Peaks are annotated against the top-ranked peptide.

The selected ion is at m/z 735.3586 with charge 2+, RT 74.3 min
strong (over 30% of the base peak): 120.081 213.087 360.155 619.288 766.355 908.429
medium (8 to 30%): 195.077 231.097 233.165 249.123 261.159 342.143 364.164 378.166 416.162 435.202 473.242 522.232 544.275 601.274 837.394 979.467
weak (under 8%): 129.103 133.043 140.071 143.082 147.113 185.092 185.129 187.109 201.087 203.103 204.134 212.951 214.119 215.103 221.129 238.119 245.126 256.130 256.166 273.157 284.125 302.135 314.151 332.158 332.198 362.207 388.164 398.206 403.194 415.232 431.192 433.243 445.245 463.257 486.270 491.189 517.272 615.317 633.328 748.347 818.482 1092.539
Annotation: 147.113 -> y1; 204.134 -> y2; 364.164 -> y3; 435.202 -> y4; 522.232 -> y5; 619.288 -> y6; 766.355 -> y7; 837.394 -> y8; 908.429 -> y9; 979.467 -> y10; 231.097 -> b2; 378.166 -> b3; 633.328 -> b6; 129.103 -> y1-H2O; 187.109 -> y2-NH3; 601.274 -> y6-H2O; 748.347 -> y7-H2O; 213.087 -> b2-H2O; 360.155 -> b3-H2O; 473.242 -> b4-H2O; 544.275 -> b5-H2O; 615.317 -> b6-H2O; 203.103 -> a2; 143.082 -> internal AA; 185.092 -> internal PS; 185.129 -> internal LA; 214.119 -> internal AAA; 221.129 -> internal TF-CO; 233.165 -> internal FL-CO; 238.119 -> internal PSA-H2O; 245.126 -> internal FP; 249.123 -> internal TF; 256.130 -> internal PSA; 256.166 -> internal LAA; 261.159 -> internal FL; 314.151 -> internal FPS-H2O; 332.158 -> internal FPS; 332.198 -> internal FLA; 362.207 -> internal TFL; 416.162 -> internal PSAC(cam); 433.243 -> internal TFLA; 120.081 -> Imm-F; 133.043 -> Imm-C(cam)
Best match: ETFLAAAFPSAC(cam)GK
ID confidence: 99%
Close rivals: none in contention
Monoisotopic mass: 1468.7021 Da
Precursor error: +0.4 ppm
Matched intensity: 88%
Bonds covered: 12 of 13
Species: Dreissena polymorpha
Precursor neutral mass: 1468.703 Da
Order not shown by the fragments: E1-T2

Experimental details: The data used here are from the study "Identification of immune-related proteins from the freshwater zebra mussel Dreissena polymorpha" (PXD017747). Species: Dreissena polymorpha. Protease for the digest: trypsin. The measurements were made on Q Exactive HF.